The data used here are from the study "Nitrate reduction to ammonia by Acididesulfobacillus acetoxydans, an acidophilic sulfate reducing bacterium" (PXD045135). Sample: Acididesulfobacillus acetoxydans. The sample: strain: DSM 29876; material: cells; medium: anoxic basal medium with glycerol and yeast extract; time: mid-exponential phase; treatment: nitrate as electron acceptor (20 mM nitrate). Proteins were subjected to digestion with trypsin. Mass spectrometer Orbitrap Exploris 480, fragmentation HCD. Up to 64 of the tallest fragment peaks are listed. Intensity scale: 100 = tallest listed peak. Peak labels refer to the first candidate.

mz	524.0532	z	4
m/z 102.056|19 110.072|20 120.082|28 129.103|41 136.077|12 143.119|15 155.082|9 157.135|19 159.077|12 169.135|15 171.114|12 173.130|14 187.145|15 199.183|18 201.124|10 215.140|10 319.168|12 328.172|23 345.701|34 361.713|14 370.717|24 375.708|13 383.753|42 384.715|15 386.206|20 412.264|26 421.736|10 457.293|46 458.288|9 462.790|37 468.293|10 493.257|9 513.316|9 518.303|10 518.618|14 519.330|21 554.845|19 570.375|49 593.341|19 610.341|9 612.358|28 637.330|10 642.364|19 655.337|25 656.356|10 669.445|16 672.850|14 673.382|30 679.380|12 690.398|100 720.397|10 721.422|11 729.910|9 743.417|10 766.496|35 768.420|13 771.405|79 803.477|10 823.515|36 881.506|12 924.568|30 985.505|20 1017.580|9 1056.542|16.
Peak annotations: y4 at 457.293, y5 +L at 570.375, y6 +V at 669.445, y7 +P at 766.496, y7^2 at 383.753, y8 +G at 823.515, y8^2 at 412.264, y9 +T at 924.568, y9^2 at 462.790, y10^2 +L at 519.330, y11^2 +A at 554.845, y12^2 +D at 612.358, b5 at 513.316, b6 +E at 642.364, b7 +E at 771.405, b7^2 at 386.206, b9 +VD at 985.505, b9^2 at 493.257, b10 +A at 1056.542, y1-H2O at 129.103, b13-H2O^2 at 655.337, internal GL-CO at 143.119, internal GP at 155.082, internal TG at 159.077, internal GL at 171.114, internal LT-CO at 187.145, internal LT at 215.140, immonium E at 102.056
Shortlist:
  SGLRVEEVDALTGPVLGRPK - 99%
Error: +9.4 ppm
Bond coverage: 12 of 19
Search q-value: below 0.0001
Protein's organism: Acididesulfobacillus acetoxydans
Precursor neutral mass: 2092.184 Da
Residues the ladder does not order: S1-V5, G17-K20